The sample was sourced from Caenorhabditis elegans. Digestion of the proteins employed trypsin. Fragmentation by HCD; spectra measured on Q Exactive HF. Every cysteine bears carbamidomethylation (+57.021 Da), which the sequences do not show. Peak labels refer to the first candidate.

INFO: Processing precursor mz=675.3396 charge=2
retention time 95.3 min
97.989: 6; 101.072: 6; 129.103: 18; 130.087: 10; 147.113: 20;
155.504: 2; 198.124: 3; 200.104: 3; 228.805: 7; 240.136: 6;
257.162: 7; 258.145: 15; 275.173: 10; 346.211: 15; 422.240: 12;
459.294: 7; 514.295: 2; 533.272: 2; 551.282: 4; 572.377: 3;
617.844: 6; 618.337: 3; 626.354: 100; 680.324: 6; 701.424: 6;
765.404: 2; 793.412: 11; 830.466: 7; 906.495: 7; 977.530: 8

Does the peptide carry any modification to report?
Yes, it carries cyclisation to pyroglutamate on the N-terminus and phosphorylation on S3.

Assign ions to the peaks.
101.07: imm Q, 129.10: y1-H2O, 130.09: y1-NH3, 147.11: y1, 200.10: int. AQ, 257.16: y2-H2O, 258.15: y2-NH3, 275.17: y2, 346.21: y3, 422.24: b4-H3PO4, 459.29: y4, 514.30: y9-H3PO4^2, 551.28: b5-H3PO4, 572.38: y5, 626.35: precursor-H3PO4^2, 680.32: b6-H3PO4, 701.42: y6, 793.41: b7-H3PO4, 830.47: y7, 906.50: b8-H3PO4, 977.53: b9-H3PO4

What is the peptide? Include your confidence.
1. (pyro)-QLS(ph)KEEILAQK (confidence 99%)

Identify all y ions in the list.
y1, y2, y3, y4, y5, y6 and y7.

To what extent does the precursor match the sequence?
Calculated m/z: 675.3393; error: +0.5 ppm.

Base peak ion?
The signal at m/z 626.354 corresponds to precursor-H3PO4^2, namely the whole peptide after loss of phosphoric acid.

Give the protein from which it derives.
Tyrosine decarboxylase (tdc-1, Q95ZS2), residues 603 to 613.